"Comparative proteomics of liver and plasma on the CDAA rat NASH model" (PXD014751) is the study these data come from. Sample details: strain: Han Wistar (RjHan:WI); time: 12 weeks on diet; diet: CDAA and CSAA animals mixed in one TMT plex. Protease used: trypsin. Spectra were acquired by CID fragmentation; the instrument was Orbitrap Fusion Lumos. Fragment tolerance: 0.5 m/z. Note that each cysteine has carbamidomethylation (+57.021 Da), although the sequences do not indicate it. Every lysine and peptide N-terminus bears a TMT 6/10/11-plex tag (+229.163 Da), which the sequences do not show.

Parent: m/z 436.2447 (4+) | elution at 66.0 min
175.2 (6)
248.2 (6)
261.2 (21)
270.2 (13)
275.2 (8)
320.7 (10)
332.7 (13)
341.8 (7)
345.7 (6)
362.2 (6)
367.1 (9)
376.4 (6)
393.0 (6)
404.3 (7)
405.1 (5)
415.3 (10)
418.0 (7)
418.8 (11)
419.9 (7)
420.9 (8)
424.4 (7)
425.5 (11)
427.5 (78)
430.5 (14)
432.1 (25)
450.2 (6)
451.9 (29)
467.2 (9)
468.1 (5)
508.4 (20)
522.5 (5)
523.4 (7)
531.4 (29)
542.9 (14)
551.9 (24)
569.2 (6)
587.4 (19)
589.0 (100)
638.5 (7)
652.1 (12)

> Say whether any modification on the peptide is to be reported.
Negative.

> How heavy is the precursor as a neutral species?
1740.950 Da. Working: subtract the proton mass 1.00728 from the m/z, then multiply by 4.

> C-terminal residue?
It is arginine (R).

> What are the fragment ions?
175.2,y(1)
569.2,y(4)
320.7,y(5)++
420.9,y(7)++
451.9,b(4)++
508.4,b(5)++
551.9,b(6)++
652.1,b(8)++
542.9,y(9)++ or b(6)-H2O++
587.4,b(1) or b(7)++
432.1,precursor-H2O++++

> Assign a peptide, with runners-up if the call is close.
1) KAEDLSAEQHR (99%)